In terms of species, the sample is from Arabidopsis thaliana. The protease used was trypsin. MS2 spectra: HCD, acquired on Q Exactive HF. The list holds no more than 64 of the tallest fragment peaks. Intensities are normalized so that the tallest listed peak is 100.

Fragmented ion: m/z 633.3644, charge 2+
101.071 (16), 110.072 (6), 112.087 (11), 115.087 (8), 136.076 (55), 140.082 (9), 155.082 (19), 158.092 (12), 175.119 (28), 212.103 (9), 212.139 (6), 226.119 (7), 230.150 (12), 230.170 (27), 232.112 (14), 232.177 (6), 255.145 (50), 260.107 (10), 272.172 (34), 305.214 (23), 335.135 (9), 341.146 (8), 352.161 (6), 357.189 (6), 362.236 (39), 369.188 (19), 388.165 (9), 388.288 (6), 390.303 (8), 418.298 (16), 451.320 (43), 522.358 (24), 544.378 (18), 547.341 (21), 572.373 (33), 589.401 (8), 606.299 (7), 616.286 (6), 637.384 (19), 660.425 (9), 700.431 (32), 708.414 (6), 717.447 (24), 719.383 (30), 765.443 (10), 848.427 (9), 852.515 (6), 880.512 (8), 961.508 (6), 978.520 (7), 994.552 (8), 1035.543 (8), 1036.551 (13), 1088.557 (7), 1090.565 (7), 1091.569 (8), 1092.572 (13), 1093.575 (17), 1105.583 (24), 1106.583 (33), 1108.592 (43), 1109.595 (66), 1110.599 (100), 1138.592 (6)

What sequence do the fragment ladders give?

The precursor sits at m/z 633.3644 with charge 2+, so the neutral mass is 1264.714 Da.

The y ladder begins at 19.018 (water plus a proton) and is read from the C-terminus:
y1 175.119: +156.101 = R
y2 272.172: +97.053 = P
y(n) 606.299: +334.127 = residues left unassigned
y(n) 719.383: +113.084 = L/I
y(n) 848.427: +129.044 = E
Going from the last y ion to the whole peptide (MH+): 417.29 = L/I with the terminal +304.21

From the N-terminus, the b series, with one proton (1.007) as its origin:
b1 418.298: +417.291 = L/I with the terminal +304.21
b2 547.341: +129.043 = E
b3 660.425: +113.084 = L/I
b4 717.447: +57.022 = G
b5 880.512: +163.065 = Y
b6 994.552: +114.040 = N
Between the last b ion and the whole peptide (MH+ - H2O): 253.16 = a mass that would fit P + R

The peptide that matches is [TMTpro]-LELGYNPR, with a calculated mass of 1264.710 Da. The steps do not tell L from I, so the letters chosen there are not shown by the ladders.

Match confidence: 99%
Ion assignments: R-NH3 immonium 112.087, Y immonium 136.076, y1-NH3 158.092, y1 175.119, y2-NH3 255.145, y2 272.172, intact tag 305.214, int(GYN) 335.135, y3-NH3 369.188, a1 390.303, b1 418.298, b2 547.341, y5 606.299, b3 660.425, b4 717.447, y6 719.383, y7 848.427, a5 852.515, b5 880.512, b6 994.552